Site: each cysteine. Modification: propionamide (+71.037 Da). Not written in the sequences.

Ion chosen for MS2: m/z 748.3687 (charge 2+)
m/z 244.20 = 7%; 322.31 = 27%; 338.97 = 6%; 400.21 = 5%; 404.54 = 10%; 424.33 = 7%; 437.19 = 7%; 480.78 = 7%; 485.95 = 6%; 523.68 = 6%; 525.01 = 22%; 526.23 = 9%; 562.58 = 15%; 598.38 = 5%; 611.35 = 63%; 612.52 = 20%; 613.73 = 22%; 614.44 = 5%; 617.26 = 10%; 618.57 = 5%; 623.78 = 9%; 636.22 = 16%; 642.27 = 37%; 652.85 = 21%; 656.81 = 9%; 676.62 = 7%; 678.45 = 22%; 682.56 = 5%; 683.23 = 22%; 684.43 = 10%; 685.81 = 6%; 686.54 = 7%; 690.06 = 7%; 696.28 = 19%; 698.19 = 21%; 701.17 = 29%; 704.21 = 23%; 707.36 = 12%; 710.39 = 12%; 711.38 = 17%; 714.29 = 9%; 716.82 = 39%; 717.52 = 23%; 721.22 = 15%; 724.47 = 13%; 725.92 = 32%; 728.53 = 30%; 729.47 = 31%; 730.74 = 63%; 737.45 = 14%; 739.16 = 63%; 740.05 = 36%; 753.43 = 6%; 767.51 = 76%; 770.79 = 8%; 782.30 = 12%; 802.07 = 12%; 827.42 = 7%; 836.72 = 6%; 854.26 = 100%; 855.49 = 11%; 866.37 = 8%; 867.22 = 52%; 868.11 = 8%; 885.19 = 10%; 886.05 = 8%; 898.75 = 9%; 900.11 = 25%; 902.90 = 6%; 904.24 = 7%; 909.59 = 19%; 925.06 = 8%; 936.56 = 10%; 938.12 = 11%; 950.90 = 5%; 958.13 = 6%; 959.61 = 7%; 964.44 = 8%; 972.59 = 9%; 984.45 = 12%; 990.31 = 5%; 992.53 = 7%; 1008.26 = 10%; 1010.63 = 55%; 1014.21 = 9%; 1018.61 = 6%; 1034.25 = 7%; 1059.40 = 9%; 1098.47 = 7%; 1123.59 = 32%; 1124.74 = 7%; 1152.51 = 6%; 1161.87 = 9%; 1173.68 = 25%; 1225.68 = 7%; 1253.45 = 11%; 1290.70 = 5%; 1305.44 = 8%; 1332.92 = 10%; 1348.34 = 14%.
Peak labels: {"y2": 322.31, "y3": 437.19, "y11 2+": 562.58, "y5": 611.35, "y5 isotope": 612.52, "a7": 614.44, "b7": 642.27, "y6": 710.39, "b8-H2O": 711.38, "b8": 729.47, "p-H2O 2+": 739.16, "y7": 767.51, "y8": 854.26, "y9-NH3": 936.56, "b11": 972.59, "y10-H2O": 992.53, "y10": 1010.63, "y11": 1123.59, "y11 isotope": 1124.74}
Candidate: ESGVLGVSGVSSDFR
Assignment confidence: near certain
Other candidates: none in contention
PTMs: none; Chemical formula: C63H102N18O24; Theoretical neutral mass: 1494.7314 Da; Precursor mass error: -5.7 ppm; Protein match: Acetate kinase (ackA, A0A4P9CFG8); Residues: 270-284; Organism: Eubacterium maltosivorans; Neutral mass: 1494.723 Da; Residues the ladder does not order: E1-V4, G6-V7, F14-R15

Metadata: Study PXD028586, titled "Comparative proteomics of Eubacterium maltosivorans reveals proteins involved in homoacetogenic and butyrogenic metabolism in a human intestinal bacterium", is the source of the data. The material is from Eubacterium maltosivorans. Cells harvested at late exponential phase; in-stage-tip preparation with DTT reduction, acrylamide alkylation, on-tip trypsin digestion on C18 membranes; nanoLC-MS/MS on an LTQ-Orbitrap XL. The sample: material: cells; time: late exponential phase. Cleaved with trypsin. Frag. method: CID. Low-resolution MS/MS; allow 0.5 m/z on fragment masses.